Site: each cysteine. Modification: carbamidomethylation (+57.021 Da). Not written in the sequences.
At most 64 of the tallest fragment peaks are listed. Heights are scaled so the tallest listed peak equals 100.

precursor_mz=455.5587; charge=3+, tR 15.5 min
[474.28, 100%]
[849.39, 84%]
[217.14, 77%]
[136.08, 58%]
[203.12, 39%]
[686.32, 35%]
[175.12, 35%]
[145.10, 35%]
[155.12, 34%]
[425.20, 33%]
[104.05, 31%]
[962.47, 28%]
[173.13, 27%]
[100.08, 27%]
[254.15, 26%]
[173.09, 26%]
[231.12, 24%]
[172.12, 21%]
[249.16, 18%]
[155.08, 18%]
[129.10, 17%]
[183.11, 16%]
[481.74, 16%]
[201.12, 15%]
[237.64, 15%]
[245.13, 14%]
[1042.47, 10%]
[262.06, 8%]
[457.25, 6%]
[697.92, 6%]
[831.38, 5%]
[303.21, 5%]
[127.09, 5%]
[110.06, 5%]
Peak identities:
* 104.05 = imm(M)
* 136.08 = imm(Y)
* 145.10 = a2
* 155.08 = b2-H2O
* 173.09 = b2
* 173.13 = internal TV-CO
* 175.12 = y1
* 183.11 = internal TV-H2O
* 201.12 = internal TV
* 203.12 = internal VM-CO
* 217.14 = internal ML-CO
* 231.12 = internal VM
* 237.64 = y4 2+
* 245.13 = internal ML
* 254.15 = b3-H2O
* 303.21 = y2
* 425.20 = y7 2+
* 457.25 = y4-NH3
* 474.28 = y4
* 481.74 = y8 2+
* 686.32 = y6
* 831.38 = y7-H2O
* 849.39 = y7
* 962.47 = y8
ID: ATVMLYD[Dehydrated]DGNKR
Posterior probability: 45%
Alternative assignments: ATVMLYDD[Dehydrated]GNKR (45%)
Protein match: Vasodilator-stimulated phosphoprotein (VASP, P50552)
Location: 11-22
Precursor neutral mass: 1363.654 Da

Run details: Organism(s): Homo sapiens. Recorded for this sample: strain: HEK293; material: immunoprecipitated Myc-VASP gel band; genotype: overexpression of Myc-tagged human VASP; treatment: MG-132; dose: 10 µM; time: 1 h; extract: Myc immunoprecipitation. Enzymatic digestion was performed using trypsin. The mass spectrometer used was Q Exactive HF, with HCD as the fragmentation method.